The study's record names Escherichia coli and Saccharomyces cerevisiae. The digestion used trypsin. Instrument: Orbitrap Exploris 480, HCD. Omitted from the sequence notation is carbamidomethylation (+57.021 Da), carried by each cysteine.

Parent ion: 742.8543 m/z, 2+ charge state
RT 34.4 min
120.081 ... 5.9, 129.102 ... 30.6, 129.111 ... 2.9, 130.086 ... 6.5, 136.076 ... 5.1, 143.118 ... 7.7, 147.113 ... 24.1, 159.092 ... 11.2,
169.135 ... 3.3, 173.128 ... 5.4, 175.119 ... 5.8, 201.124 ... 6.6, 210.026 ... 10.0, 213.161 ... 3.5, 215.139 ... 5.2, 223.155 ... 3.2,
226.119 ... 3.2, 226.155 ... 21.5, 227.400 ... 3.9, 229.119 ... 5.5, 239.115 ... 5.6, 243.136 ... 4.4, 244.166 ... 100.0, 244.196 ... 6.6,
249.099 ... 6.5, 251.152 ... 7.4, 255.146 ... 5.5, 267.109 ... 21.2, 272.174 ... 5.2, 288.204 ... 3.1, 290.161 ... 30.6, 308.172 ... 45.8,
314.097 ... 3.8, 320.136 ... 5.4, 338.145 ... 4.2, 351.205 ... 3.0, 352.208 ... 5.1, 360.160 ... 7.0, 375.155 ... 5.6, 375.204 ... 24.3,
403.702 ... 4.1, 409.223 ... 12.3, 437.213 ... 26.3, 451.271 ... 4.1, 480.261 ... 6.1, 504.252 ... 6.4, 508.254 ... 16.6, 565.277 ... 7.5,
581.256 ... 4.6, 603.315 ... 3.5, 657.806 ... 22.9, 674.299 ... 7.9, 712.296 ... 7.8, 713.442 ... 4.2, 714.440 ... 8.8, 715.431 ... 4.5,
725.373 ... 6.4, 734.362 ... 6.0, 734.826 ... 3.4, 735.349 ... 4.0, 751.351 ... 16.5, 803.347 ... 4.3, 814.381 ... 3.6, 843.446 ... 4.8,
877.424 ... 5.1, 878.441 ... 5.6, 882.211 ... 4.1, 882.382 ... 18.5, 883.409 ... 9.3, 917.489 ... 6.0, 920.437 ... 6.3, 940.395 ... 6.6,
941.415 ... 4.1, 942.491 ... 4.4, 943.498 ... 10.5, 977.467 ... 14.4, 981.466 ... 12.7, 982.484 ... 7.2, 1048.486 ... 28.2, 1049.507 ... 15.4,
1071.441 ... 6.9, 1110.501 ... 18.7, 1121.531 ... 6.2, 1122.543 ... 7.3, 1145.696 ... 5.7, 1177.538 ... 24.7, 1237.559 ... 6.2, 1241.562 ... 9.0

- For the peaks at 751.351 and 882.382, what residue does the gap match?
  The gap amounts to 131.031; the matching residue is methionine (M) at residue mass 131.040.

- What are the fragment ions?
  147.11 [y1 +K], 244.17 [y2 +P], 375.20 [y3 +M], 504.25 [y4 +E], 603.32 [y5 +V], 734.36 [y6 +M], 920.44 [y7 +W], 977.47 [y8 +G], 1048.49 [y9 +A], 1177.54 [y10 +E], 657.81 [y11^2 +H], 308.17 [b3 +GLH], 437.21 [b4 +E], 508.25 [b5 +A], 565.28 [b6 +G], 751.35 [b7 +W], 882.38 [b8 +M], 981.47 [b9 +V], 1110.50 [b10 +E], 1241.56 [b11 +M], 129.10 [y1-H2O], 130.09 [y1-NH3], 226.16 [y2-H2O], 290.16 [b3-H2O], 143.12 [a2], 201.12 [internal VE-CO], 223.16 [internal LH-CO], 229.12 [internal VE], 239.12 [internal HE-CO], 249.10 [internal HE-H2O], 251.15 [internal LH], 267.11 [internal HE], 320.14 [internal HEA-H2O], 338.15 [internal HEA], 360.16 [internal MVE], 159.09 [W immonium]

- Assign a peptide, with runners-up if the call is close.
  1. GLHEAGWMVEMPK	0.99

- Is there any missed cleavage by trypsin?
  No missed cleavages.